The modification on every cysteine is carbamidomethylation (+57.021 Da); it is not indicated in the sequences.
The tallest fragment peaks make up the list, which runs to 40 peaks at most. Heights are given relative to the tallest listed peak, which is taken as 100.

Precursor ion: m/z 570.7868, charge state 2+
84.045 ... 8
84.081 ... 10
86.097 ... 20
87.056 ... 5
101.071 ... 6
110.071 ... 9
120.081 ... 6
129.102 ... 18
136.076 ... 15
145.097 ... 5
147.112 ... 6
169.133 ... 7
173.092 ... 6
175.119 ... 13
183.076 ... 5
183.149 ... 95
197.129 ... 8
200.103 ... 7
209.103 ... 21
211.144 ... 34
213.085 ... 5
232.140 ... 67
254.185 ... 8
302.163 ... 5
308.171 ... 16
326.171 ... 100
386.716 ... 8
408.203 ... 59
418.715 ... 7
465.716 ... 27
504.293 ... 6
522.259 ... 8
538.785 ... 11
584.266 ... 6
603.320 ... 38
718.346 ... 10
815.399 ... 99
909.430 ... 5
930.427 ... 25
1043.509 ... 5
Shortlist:
- PLDPDGAKDGR (confidence 0.99)
Mods: none | Precursor mass error: +1.7 ppm | Bonds covered: 7 of 10 | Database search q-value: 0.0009 | Cleavage: one end was not made by the enzyme | Order not fixed by the main ion series: G6-D9
Peak labels: 326.171: b_3 | 815.399: y_8 | 183.149: a_2 | 232.140: y_2 | 408.203: y_8++ | 603.320: y_6 | 211.144: b_2 | 465.716: y_9++ | 930.427: y_9 | 86.097: imm(L/I) | 175.119: y_1 | 84.081: imm(K-NH3) | 718.346: y_7 | 522.259: y_10++ | 584.266: internal-PDGAKD | 213.085: internal-DP | 909.430: b_9 | 302.163: y_6++ | 1043.509: y_10

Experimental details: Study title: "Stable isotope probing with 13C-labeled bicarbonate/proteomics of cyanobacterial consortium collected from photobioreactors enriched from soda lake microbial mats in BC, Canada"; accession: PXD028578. Cleaved with trypsin. The instrument in this experiment was Q Exactive; ions were fragmented by HCD.